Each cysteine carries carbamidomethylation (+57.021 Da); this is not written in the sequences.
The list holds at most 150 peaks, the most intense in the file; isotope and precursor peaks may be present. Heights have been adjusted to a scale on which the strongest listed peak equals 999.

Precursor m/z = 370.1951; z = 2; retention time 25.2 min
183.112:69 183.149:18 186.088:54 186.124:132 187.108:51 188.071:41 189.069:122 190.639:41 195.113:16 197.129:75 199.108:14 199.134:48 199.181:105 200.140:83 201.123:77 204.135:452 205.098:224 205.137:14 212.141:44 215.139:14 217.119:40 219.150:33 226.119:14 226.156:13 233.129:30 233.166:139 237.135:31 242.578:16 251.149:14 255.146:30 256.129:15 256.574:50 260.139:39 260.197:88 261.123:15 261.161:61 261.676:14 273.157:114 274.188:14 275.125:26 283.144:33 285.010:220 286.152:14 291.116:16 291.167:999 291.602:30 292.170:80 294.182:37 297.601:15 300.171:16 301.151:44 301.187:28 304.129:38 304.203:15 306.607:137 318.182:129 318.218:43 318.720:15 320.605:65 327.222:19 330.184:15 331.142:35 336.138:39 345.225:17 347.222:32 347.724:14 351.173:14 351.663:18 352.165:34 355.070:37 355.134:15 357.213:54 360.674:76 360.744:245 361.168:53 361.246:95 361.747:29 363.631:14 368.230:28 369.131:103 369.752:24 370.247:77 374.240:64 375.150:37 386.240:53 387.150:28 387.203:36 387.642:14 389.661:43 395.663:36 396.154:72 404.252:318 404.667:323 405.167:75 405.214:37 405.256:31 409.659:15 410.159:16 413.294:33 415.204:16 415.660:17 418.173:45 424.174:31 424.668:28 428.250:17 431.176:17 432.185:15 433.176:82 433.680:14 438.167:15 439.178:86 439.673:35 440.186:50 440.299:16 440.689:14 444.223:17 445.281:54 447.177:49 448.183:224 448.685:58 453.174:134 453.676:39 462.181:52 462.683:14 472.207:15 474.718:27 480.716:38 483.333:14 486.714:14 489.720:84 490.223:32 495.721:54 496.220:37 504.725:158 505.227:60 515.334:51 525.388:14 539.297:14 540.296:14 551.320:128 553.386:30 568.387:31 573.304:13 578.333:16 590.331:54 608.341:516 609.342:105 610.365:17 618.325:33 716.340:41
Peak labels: 204.135 is y2 +GK, 291.167 is y3 +S, 404.252 is y4 +L, 551.320 is y5 +F, 608.341 is y6 +G, 189.069 is b2 +MG, 336.138 is b3 +F, 186.124 is y2-H2O, 187.108 is y2-NH3, 273.157 is y3-H2O, 386.240 is y4-H2O, 590.331 is y6-H2O, 318.182 is GFL internal, 405.214 is GFLS internal, 205.137 is y2 iso1, 292.170 is y3 iso1, 609.342 is y6 iso1
What it could be: {"MGFLSGK": "99%"}
Bond coverage: 5 of 6
Precursor neutral mass: 738.376 Da
Order taken from the database: G6-K7

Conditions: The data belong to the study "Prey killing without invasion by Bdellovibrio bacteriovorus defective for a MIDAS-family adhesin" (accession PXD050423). Experimental condition: organism: Escherichia coli prey with Bdellovibrio bacteriovorus predator; strain: B. bacteriovorus HD100 Δbd0875 on E. coli S17-1; material: empty bdelloplasts enriched by Percoll gradient; genotype: predator deletion of bd0875 (MIDAS adhesin). The proteins had been digested by trypsin. Run on Q Exactive, fragmented with HCD.